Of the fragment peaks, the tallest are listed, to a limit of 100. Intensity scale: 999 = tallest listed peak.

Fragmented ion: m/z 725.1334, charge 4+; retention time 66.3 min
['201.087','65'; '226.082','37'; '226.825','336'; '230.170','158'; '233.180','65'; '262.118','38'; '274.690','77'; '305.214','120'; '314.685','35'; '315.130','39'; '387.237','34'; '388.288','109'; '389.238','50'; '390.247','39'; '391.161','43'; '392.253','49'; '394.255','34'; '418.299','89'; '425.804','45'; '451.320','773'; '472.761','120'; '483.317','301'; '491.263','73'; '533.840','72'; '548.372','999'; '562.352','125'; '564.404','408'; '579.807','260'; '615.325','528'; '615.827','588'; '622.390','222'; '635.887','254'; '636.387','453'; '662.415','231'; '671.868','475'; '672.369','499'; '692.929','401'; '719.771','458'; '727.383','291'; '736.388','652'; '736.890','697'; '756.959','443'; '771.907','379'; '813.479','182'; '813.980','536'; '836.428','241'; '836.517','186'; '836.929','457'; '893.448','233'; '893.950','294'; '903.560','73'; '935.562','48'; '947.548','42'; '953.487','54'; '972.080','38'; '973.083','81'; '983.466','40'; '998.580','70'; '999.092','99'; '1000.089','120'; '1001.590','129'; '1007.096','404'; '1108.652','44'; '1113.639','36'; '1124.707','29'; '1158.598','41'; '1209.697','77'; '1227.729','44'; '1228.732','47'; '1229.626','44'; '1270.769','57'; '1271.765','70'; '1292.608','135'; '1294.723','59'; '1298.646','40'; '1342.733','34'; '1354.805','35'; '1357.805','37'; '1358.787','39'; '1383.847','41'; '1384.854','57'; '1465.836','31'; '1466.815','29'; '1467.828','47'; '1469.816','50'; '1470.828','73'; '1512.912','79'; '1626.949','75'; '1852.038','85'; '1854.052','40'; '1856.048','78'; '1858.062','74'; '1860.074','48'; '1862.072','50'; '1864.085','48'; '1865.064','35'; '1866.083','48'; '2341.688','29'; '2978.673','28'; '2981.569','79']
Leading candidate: (tmtpro)-RPPSSDVDAIEAENFESGGALK(tmtpro)
Est. probability: 99%
Mods: a TMTpro tag on the N-terminus and a TMTpro tag on K22; Precursor error: -0.6 ppm; Explained intensity: 45%; Cleavages seen: 11 of 21; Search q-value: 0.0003; Precursor neutral mass: 2896.504 Da; Order not shown by the fragments: R1-D6, V7-D8, F15-E16, S17-A20
Annotated peaks: 305.21: intact tag, 315.13: internal-AEN, 391.16: internal-ENF, 451.32: y1, 472.76: b6++, 564.40: y2, 579.81: b8++, 615.33: b9++, 615.83: b9++ iso1, 671.87: b10++, 672.37: b10++ iso1, 727.38: b11-H2O++, 736.39: b11++, 736.89: b11++ iso1, 771.91: b12++, 836.43: b13++, 836.52: y6, 836.93: b13++ iso1, 893.45: b14++, 893.95: b14++ iso1, 947.55: y7-H2O, 1158.60: b8, 1342.73: b10
Apparently also in the isolation window: (tmtpro)-LK(tmtpro)DTGFLQNPK(tmtpro) [z=3] - 548.37: y2, 662.42: y3, 903.56: y5, 1270.77: b6, 1383.85: b7

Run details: Proteolysis: trypsin. The data come from Orbitrap Fusion Lumos.